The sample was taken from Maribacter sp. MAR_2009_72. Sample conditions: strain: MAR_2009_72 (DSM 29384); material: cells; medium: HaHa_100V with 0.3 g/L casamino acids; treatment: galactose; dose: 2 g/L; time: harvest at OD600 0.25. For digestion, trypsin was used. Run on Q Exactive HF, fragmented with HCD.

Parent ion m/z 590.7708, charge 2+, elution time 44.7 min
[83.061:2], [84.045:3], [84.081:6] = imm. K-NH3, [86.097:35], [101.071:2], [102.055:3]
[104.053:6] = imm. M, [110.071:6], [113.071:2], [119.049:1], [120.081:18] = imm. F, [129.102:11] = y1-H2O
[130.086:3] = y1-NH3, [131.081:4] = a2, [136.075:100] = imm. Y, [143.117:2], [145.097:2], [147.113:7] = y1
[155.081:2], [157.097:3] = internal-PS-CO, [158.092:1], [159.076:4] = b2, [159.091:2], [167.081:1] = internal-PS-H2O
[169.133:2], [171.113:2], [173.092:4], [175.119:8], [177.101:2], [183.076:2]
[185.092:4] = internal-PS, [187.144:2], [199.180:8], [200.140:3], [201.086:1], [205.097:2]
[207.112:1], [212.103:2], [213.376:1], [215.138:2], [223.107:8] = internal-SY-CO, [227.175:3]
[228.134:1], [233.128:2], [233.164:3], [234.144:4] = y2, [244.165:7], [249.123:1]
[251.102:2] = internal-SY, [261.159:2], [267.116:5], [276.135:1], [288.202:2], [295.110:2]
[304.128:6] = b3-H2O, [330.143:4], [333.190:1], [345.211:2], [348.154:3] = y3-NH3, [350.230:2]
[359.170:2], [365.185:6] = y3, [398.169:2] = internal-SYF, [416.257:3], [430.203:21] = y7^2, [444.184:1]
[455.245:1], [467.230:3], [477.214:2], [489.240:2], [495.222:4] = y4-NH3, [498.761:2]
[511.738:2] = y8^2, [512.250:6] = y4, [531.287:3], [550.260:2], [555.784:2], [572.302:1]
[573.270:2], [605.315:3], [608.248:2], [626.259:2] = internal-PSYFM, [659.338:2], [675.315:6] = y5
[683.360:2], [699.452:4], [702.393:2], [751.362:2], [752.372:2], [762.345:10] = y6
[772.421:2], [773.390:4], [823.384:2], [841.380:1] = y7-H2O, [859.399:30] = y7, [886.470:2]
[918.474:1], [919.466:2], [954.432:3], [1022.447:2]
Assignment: ASYPSYFMSK
Confidence: 0.99
Modifications: none | Theoretical neutral mass: 1179.5270 Da | Bonds covered: 8 of 9 | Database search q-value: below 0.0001